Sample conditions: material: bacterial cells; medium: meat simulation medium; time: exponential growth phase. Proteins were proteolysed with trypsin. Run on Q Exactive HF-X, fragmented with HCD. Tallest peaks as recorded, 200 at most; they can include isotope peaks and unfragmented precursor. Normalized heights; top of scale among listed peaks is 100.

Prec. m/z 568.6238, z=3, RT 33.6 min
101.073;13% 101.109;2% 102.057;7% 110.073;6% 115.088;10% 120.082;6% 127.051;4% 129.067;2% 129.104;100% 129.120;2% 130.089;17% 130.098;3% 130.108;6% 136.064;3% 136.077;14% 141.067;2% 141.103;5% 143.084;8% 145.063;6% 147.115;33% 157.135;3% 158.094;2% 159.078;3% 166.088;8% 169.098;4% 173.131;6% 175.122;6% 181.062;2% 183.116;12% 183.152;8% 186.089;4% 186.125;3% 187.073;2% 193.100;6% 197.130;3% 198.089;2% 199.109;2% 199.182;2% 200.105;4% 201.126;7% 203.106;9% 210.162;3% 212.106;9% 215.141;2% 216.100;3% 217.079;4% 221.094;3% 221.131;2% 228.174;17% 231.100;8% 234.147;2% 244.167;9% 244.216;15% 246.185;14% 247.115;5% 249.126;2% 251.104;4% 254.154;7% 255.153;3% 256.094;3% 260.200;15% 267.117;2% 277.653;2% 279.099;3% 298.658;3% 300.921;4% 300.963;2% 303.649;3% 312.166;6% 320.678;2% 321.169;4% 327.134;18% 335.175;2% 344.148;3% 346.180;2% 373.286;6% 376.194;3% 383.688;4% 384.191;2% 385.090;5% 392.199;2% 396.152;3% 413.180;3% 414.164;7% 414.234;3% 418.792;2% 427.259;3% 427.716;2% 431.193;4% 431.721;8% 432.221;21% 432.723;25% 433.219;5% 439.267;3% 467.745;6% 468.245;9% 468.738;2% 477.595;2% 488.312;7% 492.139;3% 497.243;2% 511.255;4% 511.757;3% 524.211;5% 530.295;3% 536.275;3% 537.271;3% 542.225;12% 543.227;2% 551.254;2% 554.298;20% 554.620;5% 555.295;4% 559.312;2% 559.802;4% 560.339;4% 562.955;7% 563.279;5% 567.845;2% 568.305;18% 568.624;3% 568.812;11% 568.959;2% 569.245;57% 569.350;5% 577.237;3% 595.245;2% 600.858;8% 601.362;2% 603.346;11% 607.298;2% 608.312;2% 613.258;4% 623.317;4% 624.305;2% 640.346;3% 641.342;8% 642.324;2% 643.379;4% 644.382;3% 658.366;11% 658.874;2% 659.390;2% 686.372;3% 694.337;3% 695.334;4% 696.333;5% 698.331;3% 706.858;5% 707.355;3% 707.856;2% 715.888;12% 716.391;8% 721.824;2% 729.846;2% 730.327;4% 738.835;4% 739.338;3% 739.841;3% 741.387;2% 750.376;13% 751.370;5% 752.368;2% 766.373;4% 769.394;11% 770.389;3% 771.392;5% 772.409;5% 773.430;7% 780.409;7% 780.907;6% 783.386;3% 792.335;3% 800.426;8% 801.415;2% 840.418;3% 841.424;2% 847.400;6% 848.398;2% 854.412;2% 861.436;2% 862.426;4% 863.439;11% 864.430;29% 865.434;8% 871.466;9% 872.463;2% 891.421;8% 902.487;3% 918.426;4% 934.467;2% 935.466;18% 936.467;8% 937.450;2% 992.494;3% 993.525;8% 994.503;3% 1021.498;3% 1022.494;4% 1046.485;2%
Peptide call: KVPNDSQANM(ox)DDILK [very strong, 99%]
Modifications: oxidation on M10; Chemical formula: C70H118N20O27S; Precursor error: +17.6 ppm; Cleavages seen: 12 of 14; Residues whose order the peaks leave open: K1-V2, P3-N4
Fragment annotation:
y1 147.115
y2 260.200
y3 373.286
y4 488.312
y5 603.346
y6 750.376
y7 864.430
y7 2+ 432.723
y8 935.466
y13 2+ 738.835
b2 228.174
b4 439.267
b5 554.298
b5 2+ 277.653
b6 641.342
b6 2+ 321.169
b7 769.394
b8 840.418
b10 2+ 551.254
y1-H2O 129.104
y1-NH3 130.089
y7-CH4SO 800.426
y7-NH3 847.400
y8-CH4SO 871.466
y8-NH3 918.426
y9-NH3 1046.485
y13-H2O 2+ 729.846
y13-NH3 2+ 730.327
b2-H2O 210.162
b5-NH3 537.271
b6-H2O 623.317
b6-NH3 624.305
b6-H2O 2+ 312.166
b7-H2O 751.370
b7-H2O 2+ 376.194
b9-NH3 937.450
b9-H2O 2+ 468.738
a1 101.109
p-NH3 3+ 562.955
p 3+ 568.624
internal-PND 327.134
internal-DDI 344.148
internal-PNDS 414.164
internal-PNDSQ 542.225
imm(Q) 101.073
internal-PNDSQ iso1 543.227
p 3+ iso1 568.959
y13 2+ iso1 739.338
y13 2+ iso2 739.841
b7-H2O iso1 752.368
b8 iso1 841.424
y7-NH3 iso1 848.398
y7 iso1 865.434
y8-CH4SO iso1 872.463
y8 iso1 936.467